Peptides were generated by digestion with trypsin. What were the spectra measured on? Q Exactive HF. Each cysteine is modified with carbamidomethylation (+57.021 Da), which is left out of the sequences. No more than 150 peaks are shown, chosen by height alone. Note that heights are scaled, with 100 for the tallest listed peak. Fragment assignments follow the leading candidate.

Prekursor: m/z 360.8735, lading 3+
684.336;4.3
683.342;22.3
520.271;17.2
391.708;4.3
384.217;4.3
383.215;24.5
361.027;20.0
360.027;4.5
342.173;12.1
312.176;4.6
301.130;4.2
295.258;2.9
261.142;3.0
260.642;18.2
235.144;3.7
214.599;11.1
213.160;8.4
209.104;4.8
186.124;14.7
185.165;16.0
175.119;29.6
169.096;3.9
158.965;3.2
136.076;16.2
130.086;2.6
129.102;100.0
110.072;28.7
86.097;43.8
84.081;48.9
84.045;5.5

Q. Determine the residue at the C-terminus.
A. Residue: arginine (R).

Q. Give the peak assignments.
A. 175.119 is y1 +R, 312.176 is y2 +H, 383.215 is y3 +A, 520.271 is y4 +H, 260.642 is y4²⁺, 683.342 is y5 +Y, 342.173 is y5²⁺, 391.708 is y6²⁺ +V, 186.124 is b2 +GK, 169.096 is b2-NH3, 185.165 is int(IV-CO), 209.104 is int(HA), 213.160 is int(IV), 301.130 is int(YH), 84.081 is Imm-K-NH3, 86.097 is Imm-L/I, 110.072 is Imm-H, 136.076 is Imm-Y, 261.142 is y4²⁺+i, 384.217 is y3+i

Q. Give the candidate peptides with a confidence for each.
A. GKIVYHAHR (prob. 0.99)

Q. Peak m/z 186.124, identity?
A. Peak at m/z 186.124, assigned b2: the first 2 residues (GK), charge 1+.

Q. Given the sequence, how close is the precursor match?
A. Calculated m/z 360.8736 implies an error of -0.2 ppm.

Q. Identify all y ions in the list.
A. y1, y2, y3, y4, y5 and y6.